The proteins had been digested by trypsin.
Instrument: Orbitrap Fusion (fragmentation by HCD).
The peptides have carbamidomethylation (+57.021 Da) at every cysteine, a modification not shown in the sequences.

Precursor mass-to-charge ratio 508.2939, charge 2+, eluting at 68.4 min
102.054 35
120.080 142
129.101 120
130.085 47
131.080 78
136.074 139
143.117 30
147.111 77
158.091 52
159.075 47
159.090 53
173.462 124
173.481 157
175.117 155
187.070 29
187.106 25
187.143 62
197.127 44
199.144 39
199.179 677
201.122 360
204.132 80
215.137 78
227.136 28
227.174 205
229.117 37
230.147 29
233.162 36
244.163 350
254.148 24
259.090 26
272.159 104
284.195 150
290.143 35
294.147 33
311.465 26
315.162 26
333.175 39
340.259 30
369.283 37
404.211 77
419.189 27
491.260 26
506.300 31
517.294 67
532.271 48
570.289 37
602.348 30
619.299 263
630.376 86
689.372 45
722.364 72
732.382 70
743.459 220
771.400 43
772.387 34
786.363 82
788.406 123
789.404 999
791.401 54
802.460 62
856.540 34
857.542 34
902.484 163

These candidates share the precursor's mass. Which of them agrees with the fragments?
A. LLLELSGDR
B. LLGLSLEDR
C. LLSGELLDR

Candidate B. Number of matched b and y ions: 6 for A, 10 for B and 5 for C.

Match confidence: firm
Peak assignments:
102.054 immonium E
158.091 y1-17
175.117 y1
199.179 a2
201.122 int(LS)
227.174 b2
284.195 b3
290.143 y2
419.189 y3
532.271 y4
619.299 y5
732.382 y6
771.400 y7-18
789.404 y7
902.484 y8